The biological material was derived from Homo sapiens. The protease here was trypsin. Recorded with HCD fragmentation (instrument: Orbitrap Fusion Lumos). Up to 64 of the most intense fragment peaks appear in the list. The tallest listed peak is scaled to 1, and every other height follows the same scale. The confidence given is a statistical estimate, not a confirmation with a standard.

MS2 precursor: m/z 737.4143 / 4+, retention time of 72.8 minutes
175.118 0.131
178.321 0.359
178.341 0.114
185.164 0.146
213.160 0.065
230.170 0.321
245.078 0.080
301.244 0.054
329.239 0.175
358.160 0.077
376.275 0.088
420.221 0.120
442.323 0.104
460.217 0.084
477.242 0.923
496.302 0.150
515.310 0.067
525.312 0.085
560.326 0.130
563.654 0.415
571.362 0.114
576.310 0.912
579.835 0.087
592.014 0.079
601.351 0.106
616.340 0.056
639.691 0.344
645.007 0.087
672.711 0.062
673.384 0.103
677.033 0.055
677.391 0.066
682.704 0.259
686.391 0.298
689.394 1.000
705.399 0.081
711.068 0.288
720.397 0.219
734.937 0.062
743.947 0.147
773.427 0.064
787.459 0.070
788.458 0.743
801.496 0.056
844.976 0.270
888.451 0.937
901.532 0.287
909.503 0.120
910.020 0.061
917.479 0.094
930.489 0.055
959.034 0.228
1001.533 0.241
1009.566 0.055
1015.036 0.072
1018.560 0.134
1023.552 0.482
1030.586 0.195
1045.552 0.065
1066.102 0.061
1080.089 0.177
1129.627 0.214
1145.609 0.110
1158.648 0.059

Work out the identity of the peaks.
y1 175.118
y4 420.221
y5 477.242
y6 576.310
y7 689.394
y8 788.458
y9 901.532
y10 1030.586
y11 1145.609
y15^2 909.503
b2 213.160
b8 1129.627
b9^2 743.947
b9^3 496.302
b10^2 787.459
b10^3 525.312
b11^2 844.976
b11^3 563.654
b12^3 601.351
b13^2 959.034
b13^3 639.691
b14^2 1023.552
b14^3 682.704
b15^2 1080.089
b15^3 720.397
y5-NH3 460.217
b9-H2O^2 734.937
b14-NH3^2 1015.036
a2 185.164
int(ED) 245.078
int(LED) 358.160
int(K[TMT6plex]SD) 560.326
cleaved tag 230.170

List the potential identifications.
VLEDSDLK[TMT6plex]K[TMT6plex]SDIDEIVLVGGSTR
Estimated confidence: confident, 99%

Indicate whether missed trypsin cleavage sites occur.
2; cleavage was missed after K8 and K9.

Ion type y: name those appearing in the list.
y1, y4, y5, y6, y7, y8, y9, y10, y11 and y15.

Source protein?
Endoplasmic reticulum chaperone BiP (HSPA5, P11021), residues 345 to 367.

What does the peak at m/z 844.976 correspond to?
Ion b11^2 is the peak at m/z 844.976: the first 11 residues (VLEDSDLKKSD), charge 2+.